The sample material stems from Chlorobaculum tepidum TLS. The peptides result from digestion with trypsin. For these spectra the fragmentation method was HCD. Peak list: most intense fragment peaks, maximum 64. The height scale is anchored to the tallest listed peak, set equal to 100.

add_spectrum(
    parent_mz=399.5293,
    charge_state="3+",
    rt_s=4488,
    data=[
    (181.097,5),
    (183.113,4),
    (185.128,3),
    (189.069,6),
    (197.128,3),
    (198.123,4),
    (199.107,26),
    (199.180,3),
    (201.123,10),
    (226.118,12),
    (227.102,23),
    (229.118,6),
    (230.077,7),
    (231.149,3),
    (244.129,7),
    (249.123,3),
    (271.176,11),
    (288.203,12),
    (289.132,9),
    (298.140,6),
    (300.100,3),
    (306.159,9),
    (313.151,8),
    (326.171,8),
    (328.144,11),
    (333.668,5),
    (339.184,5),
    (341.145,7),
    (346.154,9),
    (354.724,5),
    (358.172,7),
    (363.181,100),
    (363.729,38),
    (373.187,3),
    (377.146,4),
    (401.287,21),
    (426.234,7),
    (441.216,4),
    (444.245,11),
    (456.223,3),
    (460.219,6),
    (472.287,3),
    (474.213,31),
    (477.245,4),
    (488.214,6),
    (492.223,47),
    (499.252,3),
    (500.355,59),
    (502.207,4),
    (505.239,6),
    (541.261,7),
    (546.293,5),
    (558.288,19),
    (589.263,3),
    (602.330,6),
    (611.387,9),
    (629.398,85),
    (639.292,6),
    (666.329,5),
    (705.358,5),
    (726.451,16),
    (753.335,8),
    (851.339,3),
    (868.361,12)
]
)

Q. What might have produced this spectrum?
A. SLKDNFEGMR
Est. probability: 99%
Runners-up: none in contention

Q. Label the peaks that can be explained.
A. 363.181 is y(3), 492.223 is y(4), 474.213 is y(4)-H2O, 558.288 is b(5), 868.361 is y(7), 444.245 is b(4), 201.123 is b(2), 306.159 is y(2), 346.154 is y(3)-NH3, 289.132 is y(2)-NH3, 753.335 is y(6), 358.172 is int. KDN, 541.261 is b(5)-NH3, 426.234 is b(4)-H2O, 639.292 is y(5), 505.239 is int. KDNF, 705.358 is b(6), 183.113 is b(2)-H2O, 377.146 is int. DNF, 851.339 is y(7)-NH3
Apparently also in the isolation window: APEVILR, 2+, precursor 399.25. Ions: 288.203 is y(2), 298.140 is b(3), 401.287 is y(3), 500.355 is y(4), 629.398 is y(5), 726.451 is y(6)